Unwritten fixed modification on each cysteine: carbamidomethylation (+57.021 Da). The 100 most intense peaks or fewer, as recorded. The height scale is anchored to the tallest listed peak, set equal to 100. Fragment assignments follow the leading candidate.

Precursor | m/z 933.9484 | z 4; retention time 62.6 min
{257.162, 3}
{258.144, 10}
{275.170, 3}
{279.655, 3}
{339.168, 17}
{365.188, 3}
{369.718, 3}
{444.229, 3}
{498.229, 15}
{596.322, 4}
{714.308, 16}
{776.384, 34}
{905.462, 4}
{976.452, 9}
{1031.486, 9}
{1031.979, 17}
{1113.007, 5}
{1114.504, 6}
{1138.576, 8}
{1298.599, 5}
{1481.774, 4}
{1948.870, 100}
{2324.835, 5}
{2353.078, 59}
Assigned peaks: y2 +QK at 275.170, y7 at 776.384, y10 +YAK at 1138.576, b4 at 498.229, b6 +TD at 714.308, b16 at 1948.870, b17 2+ +I at 1031.486, b18 2+ +Y at 1113.007, b20 +AG at 2353.078, y2-H2O at 257.162, y2-NH3 at 258.144, y8-NH3 2+ at 444.229, b3-H2O at 365.188, b17 2+ M+1 at 1031.979
First choice: RPEDTDMVIFRENTEDIYAGIEYAKGSEEVQK [90%]
Modifications: none
Chemical formula: C161H250N42O58S
Monoisotopic mass: 3731.7625 Da
Matched intensity: 83%
Backbone bonds with an ion: 9 of 31
Observed mass: 3731.764 Da
Order not fixed by the main ion series: R1-D4, T5-D6, M7-D16, A19-G20, I21-E22, Y23-K25, G26-V30, Q31-K32

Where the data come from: Enzymatic digestion was performed using trypsin.